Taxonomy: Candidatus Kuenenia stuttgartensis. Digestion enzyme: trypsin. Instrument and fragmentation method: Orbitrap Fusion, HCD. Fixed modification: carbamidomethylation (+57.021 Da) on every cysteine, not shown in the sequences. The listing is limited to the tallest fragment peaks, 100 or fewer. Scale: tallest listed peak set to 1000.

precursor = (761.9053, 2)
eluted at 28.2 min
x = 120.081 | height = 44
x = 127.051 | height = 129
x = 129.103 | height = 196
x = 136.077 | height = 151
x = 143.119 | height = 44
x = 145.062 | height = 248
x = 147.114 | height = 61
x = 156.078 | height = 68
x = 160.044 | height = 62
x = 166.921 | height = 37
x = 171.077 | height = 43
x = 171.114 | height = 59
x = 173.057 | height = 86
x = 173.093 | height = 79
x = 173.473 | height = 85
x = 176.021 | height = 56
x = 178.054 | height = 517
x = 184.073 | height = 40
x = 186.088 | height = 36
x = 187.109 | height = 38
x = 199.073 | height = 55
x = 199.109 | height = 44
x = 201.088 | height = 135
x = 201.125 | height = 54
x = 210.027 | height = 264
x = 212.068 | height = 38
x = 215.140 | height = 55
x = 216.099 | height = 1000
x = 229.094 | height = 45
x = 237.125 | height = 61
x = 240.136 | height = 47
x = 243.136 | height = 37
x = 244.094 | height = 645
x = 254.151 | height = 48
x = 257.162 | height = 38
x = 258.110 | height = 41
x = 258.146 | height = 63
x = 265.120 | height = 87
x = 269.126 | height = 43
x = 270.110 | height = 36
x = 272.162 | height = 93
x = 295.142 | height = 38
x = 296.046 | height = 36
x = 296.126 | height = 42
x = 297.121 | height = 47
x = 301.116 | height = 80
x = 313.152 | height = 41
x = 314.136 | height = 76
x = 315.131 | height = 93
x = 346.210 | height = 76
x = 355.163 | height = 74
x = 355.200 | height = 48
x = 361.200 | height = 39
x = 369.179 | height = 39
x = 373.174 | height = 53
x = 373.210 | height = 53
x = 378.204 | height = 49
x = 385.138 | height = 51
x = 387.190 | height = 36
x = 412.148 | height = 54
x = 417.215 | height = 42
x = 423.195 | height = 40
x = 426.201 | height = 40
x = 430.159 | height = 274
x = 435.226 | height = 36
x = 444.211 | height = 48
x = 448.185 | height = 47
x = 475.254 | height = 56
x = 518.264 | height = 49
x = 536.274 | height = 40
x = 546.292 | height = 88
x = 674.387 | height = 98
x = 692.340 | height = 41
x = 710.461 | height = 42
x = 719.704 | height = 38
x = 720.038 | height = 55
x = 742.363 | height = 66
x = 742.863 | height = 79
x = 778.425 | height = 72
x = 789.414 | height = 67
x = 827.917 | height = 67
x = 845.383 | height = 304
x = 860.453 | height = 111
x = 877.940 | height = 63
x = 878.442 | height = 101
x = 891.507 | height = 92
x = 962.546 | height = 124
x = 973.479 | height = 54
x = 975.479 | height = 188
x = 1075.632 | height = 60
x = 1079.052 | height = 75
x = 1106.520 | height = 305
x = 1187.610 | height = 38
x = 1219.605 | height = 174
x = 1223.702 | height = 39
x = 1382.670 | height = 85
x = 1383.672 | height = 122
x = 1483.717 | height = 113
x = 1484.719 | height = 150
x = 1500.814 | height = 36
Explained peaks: 145.06 a2+; 129.10 y1-H2O+; 962.55 y8+; 891.51 y7+; 173.06 b2+; 301.12 b3+; 778.43 y6+; 147.11 y1+; 1075.63 y9+; 448.19 b4+; 120.08 imm. F
Assignment: DGQFLALAEQFRK
Confidence: high, 90%
Mods: none
Chemical formula: C69H107N19O20
Calculated mass: 1521.7940 Da
Mass error: +1.4 ppm
Intensity explained: 12%
Cleavages seen: 7 of 12
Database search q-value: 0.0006